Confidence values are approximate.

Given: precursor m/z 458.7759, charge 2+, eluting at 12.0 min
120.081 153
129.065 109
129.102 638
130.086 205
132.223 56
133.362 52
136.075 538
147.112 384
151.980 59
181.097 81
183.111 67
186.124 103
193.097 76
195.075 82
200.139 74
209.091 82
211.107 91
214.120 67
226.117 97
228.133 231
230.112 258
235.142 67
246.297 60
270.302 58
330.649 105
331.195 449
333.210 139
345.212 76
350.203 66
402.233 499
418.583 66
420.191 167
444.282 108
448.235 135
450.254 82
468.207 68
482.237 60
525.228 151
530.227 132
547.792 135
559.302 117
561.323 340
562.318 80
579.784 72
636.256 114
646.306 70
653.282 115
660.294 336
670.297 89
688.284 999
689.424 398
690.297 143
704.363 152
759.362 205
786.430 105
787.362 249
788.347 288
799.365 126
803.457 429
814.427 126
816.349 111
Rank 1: INKLDSVK
ID confidence: confident
Modified residues: none; Error: -1.8 ppm; Bonds covered: 6 of 7; Protein: ABC transporter, class E (abce-1, Q9U2K8); Position in protein: 587-594; Organism: Caenorhabditis elegans; Neutral mass: 915.537 Da
Fragment annotation:
* 129.10 = y1-H2O
* 402.23 = y7++
* 803.46 = y7
* 689.42 = y6
* 147.11 = y1
* 561.32 = y5
* 228.13 = b2
* 130.09 = y1-NH3
* 333.21 = y3
* 448.24 = y4
* 786.43 = y7-NH3
* 211.11 = b2-NH3
* 345.21 = y6++
* 200.14 = a2

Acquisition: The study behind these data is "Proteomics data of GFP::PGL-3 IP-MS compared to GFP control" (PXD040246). Source organism: Caenorhabditis elegans. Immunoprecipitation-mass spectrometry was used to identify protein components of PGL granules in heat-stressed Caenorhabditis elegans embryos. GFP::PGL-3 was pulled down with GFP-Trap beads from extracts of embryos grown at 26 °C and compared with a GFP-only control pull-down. Sample details: material: embryos; treatment: heat stress (26 °C); extract: GFP-Trap immunoprecipitation. Digested with trypsin. Recorded with HCD fragmentation (instrument: Orbitrap Exploris 480).